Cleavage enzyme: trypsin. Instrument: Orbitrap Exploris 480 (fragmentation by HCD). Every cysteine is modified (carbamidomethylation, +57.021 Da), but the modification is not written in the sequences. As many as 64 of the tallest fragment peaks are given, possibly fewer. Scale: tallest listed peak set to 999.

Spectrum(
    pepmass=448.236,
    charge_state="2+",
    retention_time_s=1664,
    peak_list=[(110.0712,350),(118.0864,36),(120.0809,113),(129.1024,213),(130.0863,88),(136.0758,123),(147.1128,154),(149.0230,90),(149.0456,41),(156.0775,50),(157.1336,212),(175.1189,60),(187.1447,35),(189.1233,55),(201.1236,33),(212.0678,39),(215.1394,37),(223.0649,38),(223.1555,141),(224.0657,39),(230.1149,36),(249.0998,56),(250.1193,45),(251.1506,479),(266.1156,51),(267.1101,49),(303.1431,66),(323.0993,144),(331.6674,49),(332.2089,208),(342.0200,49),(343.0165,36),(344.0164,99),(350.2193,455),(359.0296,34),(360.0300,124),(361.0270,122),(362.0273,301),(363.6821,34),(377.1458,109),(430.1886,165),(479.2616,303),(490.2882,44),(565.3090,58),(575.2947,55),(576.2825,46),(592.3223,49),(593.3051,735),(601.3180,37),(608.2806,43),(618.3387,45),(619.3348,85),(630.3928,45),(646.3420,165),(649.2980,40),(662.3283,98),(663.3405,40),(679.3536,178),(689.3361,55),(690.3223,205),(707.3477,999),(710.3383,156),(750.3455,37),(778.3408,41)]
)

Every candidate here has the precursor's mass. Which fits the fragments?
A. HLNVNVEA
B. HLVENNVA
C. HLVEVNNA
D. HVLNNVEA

HLVENNVA, option B. Tally of matched b and y ions: 1 for A, 6 for B, 3 for C and 1 for D.

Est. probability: 95%
Fragment ions: 110.0712 is immonium H | 189.1233 is y2 | 223.1555 is a2 | 251.1506 is b2 | 332.2089 is b3-H2O | 350.2193 is b3 | 479.2616 is b4 | 565.3090 is a5 | 575.2947 is b5-H2O | 576.2825 is b5-NH3 | 593.3051 is b5 | 679.3536 is a6 | 689.3361 is b6-H2O | 690.3223 is b6-NH3 | 707.3477 is b6